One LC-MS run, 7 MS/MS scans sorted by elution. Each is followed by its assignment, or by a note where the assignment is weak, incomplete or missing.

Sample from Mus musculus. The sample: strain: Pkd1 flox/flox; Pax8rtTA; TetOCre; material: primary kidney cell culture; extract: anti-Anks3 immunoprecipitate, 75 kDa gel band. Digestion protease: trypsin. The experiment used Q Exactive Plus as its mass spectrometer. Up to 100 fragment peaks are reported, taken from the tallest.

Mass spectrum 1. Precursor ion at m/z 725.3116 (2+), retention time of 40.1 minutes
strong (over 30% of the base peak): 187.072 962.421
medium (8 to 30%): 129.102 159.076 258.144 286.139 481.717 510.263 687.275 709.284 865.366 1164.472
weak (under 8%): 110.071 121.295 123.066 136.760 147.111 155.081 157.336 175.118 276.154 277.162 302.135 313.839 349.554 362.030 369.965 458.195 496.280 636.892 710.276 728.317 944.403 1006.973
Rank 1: no confident match

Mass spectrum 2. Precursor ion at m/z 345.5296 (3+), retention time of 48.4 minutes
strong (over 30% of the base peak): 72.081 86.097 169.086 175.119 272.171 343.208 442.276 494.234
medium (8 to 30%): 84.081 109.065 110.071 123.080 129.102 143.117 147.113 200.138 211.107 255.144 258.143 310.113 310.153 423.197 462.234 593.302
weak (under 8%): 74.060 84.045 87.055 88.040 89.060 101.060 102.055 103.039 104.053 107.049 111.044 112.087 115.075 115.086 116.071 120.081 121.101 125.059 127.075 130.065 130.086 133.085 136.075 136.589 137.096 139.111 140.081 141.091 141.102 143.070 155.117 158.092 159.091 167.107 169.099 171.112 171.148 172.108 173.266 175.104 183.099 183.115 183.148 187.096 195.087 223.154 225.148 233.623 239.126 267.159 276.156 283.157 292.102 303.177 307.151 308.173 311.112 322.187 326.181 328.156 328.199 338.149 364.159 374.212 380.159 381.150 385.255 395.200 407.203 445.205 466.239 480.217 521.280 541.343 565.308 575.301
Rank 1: N[Deamidated]GHLAVVAPR
Confidence in the match: 98%
Also possible: nothing close
Labelled peaks: 72.081 -> V immonium | 86.097 -> L/I immonium | 88.040 -> a1+ | 110.071 -> H immonium | 112.087 -> R-NH3 immonium | 136.589 -> y2++ | 143.117 -> internal AV-CO | 158.092 -> y1-NH3+ | 171.112 -> internal AV | 172.108 -> y3++ | 175.119 -> y1+ | 195.087 -> internal GH | 255.144 -> y2-NH3+ | 272.171 -> y2+ | 292.102 -> b3-H2O+ | 308.173 -> internal GHL | 310.113 -> b3+ | 322.187 -> internal HLA | 326.181 -> y3-NH3+ | 343.208 -> y3+ | 395.200 -> a4+ | 423.197 -> b4+ | 442.276 -> y4+ | 466.239 -> a5+ | 494.234 -> b5+ | 541.343 -> y5+ | 565.308 -> a6+ | 593.302 -> b6+

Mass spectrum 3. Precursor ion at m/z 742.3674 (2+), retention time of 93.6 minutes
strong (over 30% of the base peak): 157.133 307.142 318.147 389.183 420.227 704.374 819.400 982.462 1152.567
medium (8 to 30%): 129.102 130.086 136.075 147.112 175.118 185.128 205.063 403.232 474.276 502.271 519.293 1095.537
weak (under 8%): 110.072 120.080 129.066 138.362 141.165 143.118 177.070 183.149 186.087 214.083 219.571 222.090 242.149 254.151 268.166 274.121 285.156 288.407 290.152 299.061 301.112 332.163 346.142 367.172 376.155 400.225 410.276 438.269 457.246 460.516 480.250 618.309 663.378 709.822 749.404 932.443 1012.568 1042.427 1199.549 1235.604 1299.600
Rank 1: ALM[Oxidation]GLYN[Deamidated]GQVLC[Carbamidomethyl]K
Confidence in the match: 99%
Also possible: nothing close
Labelled peaks: 129.102 -> y1-H2O+ | 130.086 -> y1-NH3+ | 136.075 -> Y immonium | 147.112 -> y1+ | 157.133 -> a2+ | 177.070 -> internal M[Oxidation]G-CO | 185.128 -> b2+ | 186.087 -> internal GQ | 205.063 -> internal M[Oxidation]G | 268.166 -> b3-CH4SO+ | 274.121 -> internal LC[Carbamidomethyl] | 285.156 -> internal GQV | 301.112 -> internal N[Deamidated]GQ | 307.142 -> y2+ | 318.147 -> internal LM[Oxidation]G | 332.163 -> b3+ | 389.183 -> b4+ | 420.227 -> y3+ | 438.269 -> b5-CH4SO+ | 474.276 -> a5+ | 502.271 -> b5+ | 519.293 -> y4+ | 704.374 -> y6+ | 819.400 -> y7+ | 982.462 -> y8+ | 1095.537 -> y9+ | 1152.567 -> y10+ | 1235.604 -> y11-CH4SO+ | 1299.600 -> y11+

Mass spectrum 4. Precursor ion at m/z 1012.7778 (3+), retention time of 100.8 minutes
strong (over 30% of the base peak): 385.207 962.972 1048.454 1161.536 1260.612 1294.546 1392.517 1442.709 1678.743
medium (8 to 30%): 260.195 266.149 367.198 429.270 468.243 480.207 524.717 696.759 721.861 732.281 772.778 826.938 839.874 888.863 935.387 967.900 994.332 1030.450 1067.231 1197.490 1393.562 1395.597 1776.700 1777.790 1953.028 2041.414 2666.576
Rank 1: NKDSASDTASAIVPSVTPSVDS[Phospho]DDESFSK
Confidence in the match: 75%
Also possible: nothing close
Labelled peaks: 385.207 -> internal PSVT | 468.243 -> y4+ | 480.207 -> b10-H2O++ | 696.759 -> y12++ | 839.874 -> y16-H3PO4++ | 888.863 -> y16++ | 994.332 -> y8+ | 1030.450 -> y19++ | 1048.454 -> b11+ | 1161.536 -> b12+ | 1197.490 -> y11-H3PO4+ | 1260.612 -> b13+ | 1294.546 -> y12-H3PO4+ | 1392.517 -> y12+ | 1393.562 -> b27-NH3++ | 1395.597 -> y13-H3PO4+ | 1678.743 -> y16-H3PO4+ | 1776.700 -> y16+ | 1777.790 -> y17-H3PO4+

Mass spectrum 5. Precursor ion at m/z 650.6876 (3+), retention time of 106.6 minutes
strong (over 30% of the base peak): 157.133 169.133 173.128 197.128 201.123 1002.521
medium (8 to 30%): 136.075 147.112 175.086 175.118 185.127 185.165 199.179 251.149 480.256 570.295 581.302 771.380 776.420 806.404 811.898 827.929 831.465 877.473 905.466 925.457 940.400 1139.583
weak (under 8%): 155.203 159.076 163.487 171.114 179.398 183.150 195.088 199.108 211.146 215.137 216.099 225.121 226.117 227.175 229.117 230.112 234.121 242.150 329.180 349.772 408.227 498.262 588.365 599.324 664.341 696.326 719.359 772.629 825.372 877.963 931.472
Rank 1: VPVLSW[Oxidation]IHPESQATITR
Confidence in the match: 70%
Also possible: nothing close
Labelled peaks: 169.133 -> a2+ | 173.128 -> internal LS-CO | 175.118 -> y1+ | 197.128 -> b2+ | 201.123 -> internal LS | 215.137 -> internal TI | 216.099 -> internal SQ | 251.149 -> internal IH | 570.295 -> y10++ | 719.359 -> y12-NH3++ | 771.380 -> y13++ | 776.420 -> y7+ | 827.929 -> y14++ | 877.473 -> y15++ | 905.466 -> y8+ | 1002.521 -> y9+ | 1139.583 -> y10+

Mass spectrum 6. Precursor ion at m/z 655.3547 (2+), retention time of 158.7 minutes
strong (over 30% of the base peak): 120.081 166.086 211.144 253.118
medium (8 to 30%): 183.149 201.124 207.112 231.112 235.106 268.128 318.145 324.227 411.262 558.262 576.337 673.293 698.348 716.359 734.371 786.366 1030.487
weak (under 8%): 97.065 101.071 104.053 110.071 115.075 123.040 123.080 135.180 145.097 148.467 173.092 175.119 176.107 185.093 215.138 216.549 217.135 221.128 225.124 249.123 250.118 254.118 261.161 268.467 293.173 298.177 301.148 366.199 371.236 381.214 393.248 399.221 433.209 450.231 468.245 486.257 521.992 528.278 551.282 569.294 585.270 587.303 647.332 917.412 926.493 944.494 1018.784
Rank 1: FTSPSTLPLISF
Confidence in the match: 99%
Also possible: nothing close
Labelled peaks: 120.081 -> F immonium | 166.086 -> y1+ | 183.149 -> internal LP-CO | 185.093 -> internal SP | 201.124 -> internal IS | 211.144 -> internal LP | 215.138 -> internal TL | 221.128 -> a2+ | 231.112 -> b2-H2O+ | 235.106 -> y2-H2O+ | 249.123 -> b2+ | 253.118 -> y2+ | 318.145 -> b3-H2O+ | 324.227 -> internal LPL | 366.199 -> y3+ | 399.221 -> internal PSTL | 411.262 -> internal PLIS | 433.209 -> b4+ | 576.337 -> y5+ | 716.359 -> b7-H2O+ | 734.371 -> b7+ | 926.493 -> b9-H2O+

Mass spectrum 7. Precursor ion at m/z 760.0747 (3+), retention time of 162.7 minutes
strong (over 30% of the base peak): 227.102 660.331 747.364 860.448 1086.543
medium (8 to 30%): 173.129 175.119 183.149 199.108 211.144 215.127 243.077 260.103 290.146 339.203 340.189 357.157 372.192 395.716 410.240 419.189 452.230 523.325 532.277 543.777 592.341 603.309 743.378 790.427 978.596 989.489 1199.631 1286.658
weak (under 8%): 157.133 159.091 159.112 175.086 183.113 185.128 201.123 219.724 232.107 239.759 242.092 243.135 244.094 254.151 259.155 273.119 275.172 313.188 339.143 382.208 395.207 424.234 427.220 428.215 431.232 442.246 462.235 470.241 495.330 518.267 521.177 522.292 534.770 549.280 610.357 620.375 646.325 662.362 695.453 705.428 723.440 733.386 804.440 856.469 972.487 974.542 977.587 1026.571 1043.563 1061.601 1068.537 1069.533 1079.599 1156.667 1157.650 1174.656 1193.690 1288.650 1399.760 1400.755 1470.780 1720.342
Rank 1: GW[Oxidation]PIPLQALSLPELSGALEDR
Confidence in the match: 75%
Also possible: nothing close
Labelled peaks: 157.133 -> internal AL-CO | 159.091 -> W immonium | 173.129 -> internal LS-CO | 175.119 -> y1+ | 183.113 -> internal LS-H2O | 183.149 -> internal PI-CO | 185.128 -> internal AL | 199.108 -> internal PE-CO | 201.123 -> internal LS | 211.144 -> internal PI | 227.102 -> internal PE | 232.107 -> a2+ | 242.092 -> b2-H2O+ | 243.135 -> internal EL | 260.103 -> b2+ | 273.119 -> y2-NH3+ | 290.146 -> y2+ | 313.188 -> internal LQA | 339.143 -> b3-H2O+ | 339.203 -> internal PLQ | 340.189 -> internal LPE | 357.157 -> b3+ | 410.240 -> internal PLQA | 419.189 -> y3+ | 427.220 -> internal SLPE | 442.246 -> a4+ | 452.230 -> b4-H2O+ | 470.241 -> b4+ | 523.325 -> internal PLQAL | 532.277 -> y4+ | 534.770 -> y10-H2O++ | 543.777 -> y10++ | 549.280 -> b5-H2O+ | 603.309 -> y5+ | 610.357 -> internal PLQALS | 620.375 -> internal PIPLQA | 660.331 -> y6+ | 662.362 -> b6-H2O+ | 747.364 -> y7+ | 790.427 -> b7-H2O+ | 856.469 -> y16++ | 860.448 -> y8+ | 974.542 -> b9-H2O+ | 989.489 -> y9+ | 1068.537 -> y10-H2O+ | 1069.533 -> y10-H2O+ M+1 | 1079.599 -> b10+ | 1086.543 -> y10+ | 1174.656 -> b11-H2O+ | 1199.631 -> y11+ | 1286.658 -> y12+ | 1399.760 -> y13+ | 1400.755 -> b13-H2O+ | 1470.780 -> y14+